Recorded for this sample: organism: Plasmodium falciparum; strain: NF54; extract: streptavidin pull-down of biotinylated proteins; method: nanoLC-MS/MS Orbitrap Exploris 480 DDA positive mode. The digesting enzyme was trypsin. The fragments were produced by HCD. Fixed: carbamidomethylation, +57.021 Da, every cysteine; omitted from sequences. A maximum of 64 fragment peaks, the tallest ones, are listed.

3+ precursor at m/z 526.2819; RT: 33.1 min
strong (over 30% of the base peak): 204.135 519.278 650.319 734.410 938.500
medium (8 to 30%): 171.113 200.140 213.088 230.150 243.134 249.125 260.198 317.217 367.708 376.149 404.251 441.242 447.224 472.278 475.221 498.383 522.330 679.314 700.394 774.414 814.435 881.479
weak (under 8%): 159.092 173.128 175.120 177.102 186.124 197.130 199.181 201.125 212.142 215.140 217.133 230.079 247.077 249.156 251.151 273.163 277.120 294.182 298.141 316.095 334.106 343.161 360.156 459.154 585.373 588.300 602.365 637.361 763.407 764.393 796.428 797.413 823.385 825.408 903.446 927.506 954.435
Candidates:
#1 TKIEIDNLMDSIGK - almost certain
Modified residues: none
Elemental formula: C67H117N17O24S
Calculated monoisotopic mass: 1575.8178 Da
Precursor error: +3.8 ppm
Explained intensity: 33%
Cleavages seen: 9 of 13
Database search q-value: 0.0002
Peak annotations:
- y6+, 650.319
- y5+, 519.278
- y2+, 204.135
- b7+, 814.435
- y4+, 404.251
- b4+, 472.278
- b2+, 230.150
- y3+, 317.217
- b6+, 700.394
- y2-H2O+, 186.124
- int MDS, 334.106
- int MDS-H2O, 316.095
- y7+, 763.407
- b7-NH3+, 797.413
- b7-H2O+, 796.428
- int IDN, 343.161
- b2-H2O+, 212.142